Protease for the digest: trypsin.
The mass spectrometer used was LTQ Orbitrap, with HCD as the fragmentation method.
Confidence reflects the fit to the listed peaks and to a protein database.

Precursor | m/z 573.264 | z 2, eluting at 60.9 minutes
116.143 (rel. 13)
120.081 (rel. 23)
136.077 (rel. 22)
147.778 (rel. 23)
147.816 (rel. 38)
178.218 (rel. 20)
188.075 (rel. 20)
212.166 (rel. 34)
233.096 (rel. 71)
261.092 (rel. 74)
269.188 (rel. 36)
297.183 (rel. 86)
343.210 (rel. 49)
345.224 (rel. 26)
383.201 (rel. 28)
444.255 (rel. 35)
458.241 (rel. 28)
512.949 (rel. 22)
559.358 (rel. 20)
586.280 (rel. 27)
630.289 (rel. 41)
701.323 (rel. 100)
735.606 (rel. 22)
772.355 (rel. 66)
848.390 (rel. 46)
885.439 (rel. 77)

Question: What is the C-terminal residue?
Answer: Lysine, symbol K.

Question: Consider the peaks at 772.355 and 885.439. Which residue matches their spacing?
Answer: Difference 113.084, in line with leucine or isoleucine (L/I) (residue mass 113.084).

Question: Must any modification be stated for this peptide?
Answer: None to report.

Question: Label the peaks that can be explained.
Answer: 701.323 y5 | 772.355 y6 | 885.439 y7 | 261.092 b2 | 233.096 a2 | 120.081 immonium F | 136.077 immonium Y

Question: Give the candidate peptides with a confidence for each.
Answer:
1. MEIADFYEK - 0.99

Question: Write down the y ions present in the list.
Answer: y5, y6 and y7.

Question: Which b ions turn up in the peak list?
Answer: b2.